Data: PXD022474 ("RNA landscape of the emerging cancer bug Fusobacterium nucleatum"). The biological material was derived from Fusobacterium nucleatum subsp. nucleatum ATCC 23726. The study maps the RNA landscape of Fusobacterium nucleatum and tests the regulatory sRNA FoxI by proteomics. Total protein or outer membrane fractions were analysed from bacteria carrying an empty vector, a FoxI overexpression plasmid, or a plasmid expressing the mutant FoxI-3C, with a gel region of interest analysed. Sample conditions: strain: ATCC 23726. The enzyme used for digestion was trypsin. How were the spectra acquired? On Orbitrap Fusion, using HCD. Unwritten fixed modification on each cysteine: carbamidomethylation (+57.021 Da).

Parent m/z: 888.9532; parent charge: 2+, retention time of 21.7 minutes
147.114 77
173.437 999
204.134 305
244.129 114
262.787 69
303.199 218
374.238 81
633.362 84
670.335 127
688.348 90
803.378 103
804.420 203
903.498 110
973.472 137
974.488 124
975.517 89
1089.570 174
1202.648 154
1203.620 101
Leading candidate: ETTDKLDAVGNSTAAVGK, 0.99
PTMs: none; Elemental formula: C73H125N21O30; Monoisotopic mass: 1775.8901 Da; Mass error: +1.0 ppm; Bond coverage: 10 of 17; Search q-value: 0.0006; Taxon: Fusobacterium nucleatum; Precursor neutral mass: 1775.892 Da
Labelled peaks: 204.13 [y2] | 303.20 [y3] | 804.42 [y9] | 1089.57 [y12] | 1202.65 [y13] | 973.47 [b9] | 670.34 [b6-H2O] | 244.13 [int(DK)] | 903.50 [y10] | 803.38 [b7] | 688.35 [b6] | 633.36 [y7] | 374.24 [y4] | 147.11 [y1]